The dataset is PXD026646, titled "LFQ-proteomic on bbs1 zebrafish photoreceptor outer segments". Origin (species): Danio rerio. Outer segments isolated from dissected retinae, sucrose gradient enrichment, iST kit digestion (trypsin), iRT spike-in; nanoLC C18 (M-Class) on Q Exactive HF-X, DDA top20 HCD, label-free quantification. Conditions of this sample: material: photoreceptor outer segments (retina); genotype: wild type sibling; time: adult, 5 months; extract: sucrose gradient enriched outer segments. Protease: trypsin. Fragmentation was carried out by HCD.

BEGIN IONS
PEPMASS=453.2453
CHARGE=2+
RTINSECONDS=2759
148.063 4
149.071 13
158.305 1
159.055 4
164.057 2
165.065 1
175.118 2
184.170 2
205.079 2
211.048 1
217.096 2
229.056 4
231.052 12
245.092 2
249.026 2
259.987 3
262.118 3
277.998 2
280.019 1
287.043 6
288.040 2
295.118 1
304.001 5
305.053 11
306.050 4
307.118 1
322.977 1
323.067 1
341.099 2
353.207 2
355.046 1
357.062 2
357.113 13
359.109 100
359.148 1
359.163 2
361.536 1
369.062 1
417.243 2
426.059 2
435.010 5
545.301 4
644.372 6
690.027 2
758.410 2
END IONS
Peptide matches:
#1 FNVQLER | highly likely, 90%
Calculated mass: 904.4767 Da
Precursor error: -0.7 ppm
Bond coverage: 5 of 6
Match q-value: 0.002
From protein: Sodium/potassium/calcium exchanger 1 (slc24a1, A0A8M3AJK7)
Protein's organism: Danio rerio
Measured neutral mass: 904.476 Da
Residues the ladder does not order: L5-E6
Peak assignments:
175.118	y1
417.243	y3
545.301	y4
644.372	y5
758.410	y6
262.118	b2
245.092	b2-NH3